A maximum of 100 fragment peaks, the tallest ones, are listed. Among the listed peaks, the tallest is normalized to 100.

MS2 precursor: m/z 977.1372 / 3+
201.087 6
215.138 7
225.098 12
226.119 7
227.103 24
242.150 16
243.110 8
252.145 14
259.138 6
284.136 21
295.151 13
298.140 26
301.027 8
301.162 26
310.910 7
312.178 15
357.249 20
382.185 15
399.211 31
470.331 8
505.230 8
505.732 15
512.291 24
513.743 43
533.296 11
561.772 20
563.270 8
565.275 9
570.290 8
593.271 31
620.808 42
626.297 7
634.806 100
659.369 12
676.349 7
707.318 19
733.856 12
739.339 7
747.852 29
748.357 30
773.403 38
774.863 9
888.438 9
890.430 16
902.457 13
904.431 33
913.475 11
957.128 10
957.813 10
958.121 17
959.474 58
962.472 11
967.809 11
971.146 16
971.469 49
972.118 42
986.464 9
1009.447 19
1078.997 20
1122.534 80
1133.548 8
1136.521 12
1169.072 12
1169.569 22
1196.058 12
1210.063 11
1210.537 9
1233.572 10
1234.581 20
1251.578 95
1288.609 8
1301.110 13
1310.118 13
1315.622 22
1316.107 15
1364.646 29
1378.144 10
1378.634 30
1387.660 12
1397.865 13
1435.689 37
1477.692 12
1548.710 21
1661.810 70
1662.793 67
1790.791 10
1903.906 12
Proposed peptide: SGRYENYRIEPEAIEYGENFISHR
Chance of being right: 99%
Other possibilities: -
PTMs: none
Formula: C129H189N37O42
Calculated mass: 2928.3791 Da
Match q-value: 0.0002
Neutral mass: 2928.390 Da
Residues the ladder does not order: S1-R3, Y7-R8, P11-E12
Fragment assignments:
mz,ion
201.087,internal EA
225.098,internal SH
227.103,internal EP
284.136,b3-NH3
295.151,y2-NH3
298.140,internal PEA
301.162,b3
312.178,y2
382.185,y3-NH3
399.211,y3
505.230,b8-NH3++
512.291,y4
513.743,b8++
561.772,y9++
565.275,a5
570.290,b9++
593.271,b5
626.297,y10++
634.806,b10++
659.369,y5
707.318,b6
739.339,b12-NH3++
747.852,b12++
748.357,b12++ M+1
773.403,y6
774.863,b13-NH3++
902.457,y7
904.431,b15++
959.474,y8
971.146,parent-H2O+++
971.469,parent-NH3+++
1009.447,b8-NH3
1078.997,b18++
1122.534,y9
1169.072,y19++
1169.569,y19++ M+1
1233.572,y20++
1251.578,y10
1301.110,b22-NH3++
1364.646,y11
1378.144,b23++
1378.634,b23++ M+1
1435.689,y12
1477.692,b12-NH3
1548.710,b13-NH3
1661.810,y14
1903.906,y16

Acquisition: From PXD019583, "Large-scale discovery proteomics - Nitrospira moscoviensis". Sample: Nitrospira moscoviensis. The sample: strain: M-1; genome: NZ_CP011801.1; material: cells; medium: NOB mineral salts medium with nitrite; setting: membrane bioreactor, steady state; extract: membrane protein fraction (DDM solubilised). Proteolysis: trypsin. Mass spectrometer used: Q Exactive.